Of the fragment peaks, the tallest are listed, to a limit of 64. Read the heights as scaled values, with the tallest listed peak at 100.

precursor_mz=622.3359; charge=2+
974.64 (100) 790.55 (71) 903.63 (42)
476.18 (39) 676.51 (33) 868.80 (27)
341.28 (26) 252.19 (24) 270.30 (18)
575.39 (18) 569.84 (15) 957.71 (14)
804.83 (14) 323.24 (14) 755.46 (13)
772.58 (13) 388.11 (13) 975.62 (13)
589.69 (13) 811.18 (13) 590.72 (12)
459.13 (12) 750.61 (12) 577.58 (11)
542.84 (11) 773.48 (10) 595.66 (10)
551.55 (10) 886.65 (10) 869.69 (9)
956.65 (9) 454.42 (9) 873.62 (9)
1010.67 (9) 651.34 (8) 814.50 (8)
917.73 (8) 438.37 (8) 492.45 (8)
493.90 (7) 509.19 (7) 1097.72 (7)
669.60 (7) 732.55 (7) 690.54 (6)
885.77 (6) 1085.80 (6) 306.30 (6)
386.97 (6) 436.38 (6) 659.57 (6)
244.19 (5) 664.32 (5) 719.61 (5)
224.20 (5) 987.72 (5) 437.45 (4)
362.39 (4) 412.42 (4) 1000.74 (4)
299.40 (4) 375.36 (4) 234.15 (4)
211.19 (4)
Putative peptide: [+42.0106]-VQALNTVNQSK
Estimated probability: 70%
Could also be: none close
Precursor neutral mass: 1242.657 Da
Fragment ions: y2 (234.15), y3 (362.39), y4 (476.18), y5 (575.39), y6 (676.51), y7 (790.55), y8 (903.63), y9 (974.64), b2 (270.30), b3 (341.28), b4 (454.42), b6 (669.60), b9 (1010.67), b10 (1097.72), y9-H2O (956.65), b2-H2O (252.19), b3-H2O (323.24), b4-H2O (436.38), b7-H2O (750.61), y9 isotope (975.62)

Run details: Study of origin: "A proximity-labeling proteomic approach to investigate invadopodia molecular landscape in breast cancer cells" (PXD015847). Sampled organism(s): Homo sapiens. Sample details: strain: MDA-MB-231; material: cells; extract: avidin pulldown of biotinylated proteins. Protease: trypsin. Measured on LTQ Orbitrap Velos. Fragments were measured at unit resolution, so match them within 0.5 m/z.